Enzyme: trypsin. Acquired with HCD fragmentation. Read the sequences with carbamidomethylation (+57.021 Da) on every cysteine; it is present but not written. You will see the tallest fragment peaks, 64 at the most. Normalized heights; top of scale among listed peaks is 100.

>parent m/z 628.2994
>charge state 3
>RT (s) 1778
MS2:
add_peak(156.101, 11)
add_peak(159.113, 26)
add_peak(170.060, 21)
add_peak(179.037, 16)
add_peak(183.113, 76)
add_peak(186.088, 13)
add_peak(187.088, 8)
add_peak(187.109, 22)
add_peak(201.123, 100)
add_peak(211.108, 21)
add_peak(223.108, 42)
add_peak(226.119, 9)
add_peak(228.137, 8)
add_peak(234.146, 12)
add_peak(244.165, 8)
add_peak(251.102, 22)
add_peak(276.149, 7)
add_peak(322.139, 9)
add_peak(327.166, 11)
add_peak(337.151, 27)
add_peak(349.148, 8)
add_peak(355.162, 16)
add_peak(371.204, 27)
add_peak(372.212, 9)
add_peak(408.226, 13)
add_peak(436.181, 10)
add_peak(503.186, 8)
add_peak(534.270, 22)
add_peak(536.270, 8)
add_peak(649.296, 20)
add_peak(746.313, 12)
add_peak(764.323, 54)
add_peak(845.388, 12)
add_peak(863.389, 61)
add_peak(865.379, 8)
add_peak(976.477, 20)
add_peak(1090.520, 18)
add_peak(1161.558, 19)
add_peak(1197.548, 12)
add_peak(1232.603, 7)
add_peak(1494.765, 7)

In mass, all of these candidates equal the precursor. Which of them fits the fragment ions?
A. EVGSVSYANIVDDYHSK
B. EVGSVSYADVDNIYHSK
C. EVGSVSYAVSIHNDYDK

Answer: A, EVGSVSYANIVDDYHSK.

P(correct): 99%
Annotation: {"234.146": "y2 +SK", "371.204": "y3 +H", "534.270": "y4 +Y", "649.296": "y5 +D", "764.323": "y6 +D", "863.389": "y7 +V", "976.477": "y8 +I", "1090.520": "y9 +N", "1161.558": "y10 +A", "746.313": "y6-H2O", "845.388": "y7-H2O", "211.108": "b2-H2O", "355.162": "b4-H2O", "201.123": "a2", "159.113": "int(SV-CO)", "186.088": "int(AN)", "187.109": "int(SV)", "223.108": "int(SY-CO)", "228.137": "int(NI)", "251.102": "int(SY)", "322.139": "int(SYA)", "436.181": "int(SYAN)", "503.186": "int(DYHS)"}